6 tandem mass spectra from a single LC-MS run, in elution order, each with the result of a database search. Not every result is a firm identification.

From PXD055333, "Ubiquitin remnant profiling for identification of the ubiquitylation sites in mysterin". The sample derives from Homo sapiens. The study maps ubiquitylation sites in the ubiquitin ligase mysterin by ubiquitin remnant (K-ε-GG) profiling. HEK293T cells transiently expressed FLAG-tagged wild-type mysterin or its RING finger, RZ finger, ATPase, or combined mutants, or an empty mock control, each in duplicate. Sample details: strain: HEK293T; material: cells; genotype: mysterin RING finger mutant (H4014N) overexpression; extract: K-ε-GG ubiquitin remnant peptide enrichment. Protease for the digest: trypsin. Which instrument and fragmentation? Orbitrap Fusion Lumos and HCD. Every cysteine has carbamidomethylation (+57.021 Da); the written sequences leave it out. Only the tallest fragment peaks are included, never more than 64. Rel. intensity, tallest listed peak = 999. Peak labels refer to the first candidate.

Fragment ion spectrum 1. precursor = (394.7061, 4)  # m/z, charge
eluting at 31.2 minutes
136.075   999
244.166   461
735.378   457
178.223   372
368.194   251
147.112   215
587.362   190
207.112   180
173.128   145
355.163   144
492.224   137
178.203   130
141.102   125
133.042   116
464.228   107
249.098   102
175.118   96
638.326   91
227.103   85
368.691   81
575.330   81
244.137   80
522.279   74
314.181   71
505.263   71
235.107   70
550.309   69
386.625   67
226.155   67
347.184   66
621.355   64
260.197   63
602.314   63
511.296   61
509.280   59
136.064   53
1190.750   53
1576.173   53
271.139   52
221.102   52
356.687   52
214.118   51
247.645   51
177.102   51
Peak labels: 147.112 is y1 +K, 244.166 is y2 +P, 509.280 is y4 +QH, 638.326 is y5 +E, 735.378 is y6 +P, 368.194 is y6^2, 235.107 is b2 +YA, 226.155 is y2-H2O, 207.112 is a2, 227.103 is internal-PE, 314.181 is internal-AK[GG], 355.163 is internal-PEQ, 492.224 is internal-PEQH, 136.075 is imm(Y)
Ranking: {"YAK[GG]QHVPEQHPK": "99%"}
Molecular formula: C70H106N22O20

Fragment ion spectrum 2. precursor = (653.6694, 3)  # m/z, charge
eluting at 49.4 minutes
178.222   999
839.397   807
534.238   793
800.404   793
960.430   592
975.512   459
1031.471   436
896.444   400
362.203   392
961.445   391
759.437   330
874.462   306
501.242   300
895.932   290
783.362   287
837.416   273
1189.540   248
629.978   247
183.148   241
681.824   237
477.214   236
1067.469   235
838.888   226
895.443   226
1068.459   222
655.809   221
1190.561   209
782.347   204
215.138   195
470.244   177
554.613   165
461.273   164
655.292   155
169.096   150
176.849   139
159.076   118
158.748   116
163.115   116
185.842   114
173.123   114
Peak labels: 362.203 is y3 +SQK, 461.273 is y4 +V, 759.437 is y7 +GQL, 874.462 is y8 +D, 975.512 is y9 +T, 837.416 is b7
Ranking: {"ALHDTGK[GG]FTDGQLVSQK": "90%"}
Molecular formula: C84H135N25O29

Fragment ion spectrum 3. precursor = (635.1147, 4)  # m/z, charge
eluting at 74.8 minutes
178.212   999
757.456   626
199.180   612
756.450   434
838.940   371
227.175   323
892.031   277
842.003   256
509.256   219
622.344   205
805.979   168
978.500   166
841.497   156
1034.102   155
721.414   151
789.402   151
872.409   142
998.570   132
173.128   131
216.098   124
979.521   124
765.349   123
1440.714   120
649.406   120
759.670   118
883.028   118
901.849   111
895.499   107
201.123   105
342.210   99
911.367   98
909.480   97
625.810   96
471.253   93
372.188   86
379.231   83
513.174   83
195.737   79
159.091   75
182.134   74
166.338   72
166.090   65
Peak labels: 757.456 is y6, 379.231 is y6^2, 756.450 is y14^2, 805.979 is y15^2 +V, 841.497 is y16^2 +A, 892.031 is y17^2 +T, 998.570 is y20^2 +GGV, 1034.102 is y21^2 +A, 372.188 is b5, 471.253 is b6 +V, 883.028 is y17-H2O^2, 909.480 is b12-H2O, 216.098 is internal-GSA, 842.003 is y16^2+i
Ranking: {"GGVSAVAGGVTAVGSAVVNKVPLTGK[GG]K": "80%", "GGVSAVAGGVTAVGSAVVNKVPLTGKK[GG]": "10%"}
The fragments leave the site open.

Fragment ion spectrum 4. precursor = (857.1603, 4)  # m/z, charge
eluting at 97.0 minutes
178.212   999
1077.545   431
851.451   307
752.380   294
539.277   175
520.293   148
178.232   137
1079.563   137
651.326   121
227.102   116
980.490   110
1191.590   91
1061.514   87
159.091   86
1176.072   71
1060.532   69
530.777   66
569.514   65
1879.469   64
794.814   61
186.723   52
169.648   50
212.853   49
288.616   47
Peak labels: 520.293 is y4, 752.380 is y6 +TM, 851.451 is y7 +V, 980.490 is y8 +E, 1077.545 is y9 +P, 539.277 is y9^2, 1191.590 is y10 +N, 227.102 is internal-PE, 159.091 is imm(W)
Ranking: {"SDSWSLANLSSTK[GG]ELDLSDANPEVTMTMLR": "60%"}

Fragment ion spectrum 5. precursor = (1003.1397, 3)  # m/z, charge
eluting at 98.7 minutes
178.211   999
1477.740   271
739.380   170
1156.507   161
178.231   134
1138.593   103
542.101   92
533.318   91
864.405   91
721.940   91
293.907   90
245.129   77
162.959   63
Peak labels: 1477.740 is y11, 739.380 is y11^2, 245.129 is b2 +FP, 864.405 is b7, 1156.507 is b9 +YE
Ranking: {"FPLMLDM[Oxidation]YELCTPELQEK[GG]MVSFR": "30%", "FPLM[Oxidation]LDMYELCTPELQEK[GG]MVSFR": "30%"}
The fragments leave the site open.

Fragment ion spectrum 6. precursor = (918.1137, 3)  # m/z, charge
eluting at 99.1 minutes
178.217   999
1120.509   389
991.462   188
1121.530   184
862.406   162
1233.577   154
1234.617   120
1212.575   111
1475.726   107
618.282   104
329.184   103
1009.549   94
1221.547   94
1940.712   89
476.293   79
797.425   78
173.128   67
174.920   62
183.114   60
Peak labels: 618.282 is y5, 862.406 is y7 +ML, 991.462 is y8 +E, 1120.509 is y9 +E, 1233.577 is y10 +I, 1475.726 is y11 +K[GG], 1212.575 is y19^2, 329.184 is b3 +VTQ, 183.114 is b2-H2O, 173.128 is a2
Ranking: {"VTQAIQSFCLEK[GG]IEEMLENAER": "90%"}
Molecular formula: C116H190N32O41S2